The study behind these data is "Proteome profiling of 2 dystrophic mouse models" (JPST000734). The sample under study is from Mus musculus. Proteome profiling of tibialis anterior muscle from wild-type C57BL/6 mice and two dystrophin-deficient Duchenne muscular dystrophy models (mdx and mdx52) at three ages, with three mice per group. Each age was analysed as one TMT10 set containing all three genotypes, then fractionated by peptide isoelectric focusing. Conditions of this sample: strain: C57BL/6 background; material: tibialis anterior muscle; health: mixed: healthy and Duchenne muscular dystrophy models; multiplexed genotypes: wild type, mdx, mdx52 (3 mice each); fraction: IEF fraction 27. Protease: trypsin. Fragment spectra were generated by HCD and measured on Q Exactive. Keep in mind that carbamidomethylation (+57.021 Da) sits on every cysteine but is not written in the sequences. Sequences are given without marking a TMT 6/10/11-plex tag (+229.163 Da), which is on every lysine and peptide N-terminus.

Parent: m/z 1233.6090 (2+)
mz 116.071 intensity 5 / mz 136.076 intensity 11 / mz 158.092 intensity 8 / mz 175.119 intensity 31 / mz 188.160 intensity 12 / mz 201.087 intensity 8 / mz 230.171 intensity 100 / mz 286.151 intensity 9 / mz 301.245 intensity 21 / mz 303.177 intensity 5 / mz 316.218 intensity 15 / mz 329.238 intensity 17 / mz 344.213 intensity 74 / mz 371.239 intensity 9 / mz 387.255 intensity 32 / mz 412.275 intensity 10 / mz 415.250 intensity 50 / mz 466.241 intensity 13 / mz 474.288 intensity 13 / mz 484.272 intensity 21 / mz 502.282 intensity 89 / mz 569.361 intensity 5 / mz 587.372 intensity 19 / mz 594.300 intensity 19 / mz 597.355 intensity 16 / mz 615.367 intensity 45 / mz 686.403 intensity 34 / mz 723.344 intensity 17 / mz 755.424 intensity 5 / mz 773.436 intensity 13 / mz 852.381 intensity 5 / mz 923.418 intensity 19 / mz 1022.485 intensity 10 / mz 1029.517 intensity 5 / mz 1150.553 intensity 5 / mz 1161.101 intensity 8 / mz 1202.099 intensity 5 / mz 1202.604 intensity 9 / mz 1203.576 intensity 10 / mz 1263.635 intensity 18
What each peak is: 175.119 -> y_1, 303.177 -> y_2, 466.241 -> y_3, 594.300 -> y_4, 723.344 -> y_5, 852.381 -> y_6, 923.418 -> y_7, 1022.485 -> y_8, 1150.553 -> y_9, 1263.635 -> y_10, 344.213 -> b_1, 415.250 -> b_2, 502.282 -> b_3, 615.367 -> b_4, 686.403 -> b_5, 773.436 -> b_6, 1203.576 -> b_10, 158.092 -> y_1-NH3, 286.151 -> y_2-NH3, 484.272 -> b_3-H2O, 597.355 -> b_4-H2O, 755.424 -> b_6-H2O, 316.218 -> a_1, 387.255 -> a_2, 474.288 -> a_3, 587.372 -> a_4, 201.087 -> int(AE), 136.076 -> Imm-Y, 230.171 -> cleaved tag
Peptide call: NASLASSNNDLQVAEEQYQR (prob. 99%)
PTMs: only the fixed ones | Chemical formula: C99[13C]4H165N30[15N]O39 | Precursor mass error: +2.0 ppm | Matched intensity: 87% | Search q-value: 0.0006 | Measured neutral mass: 2465.203 Da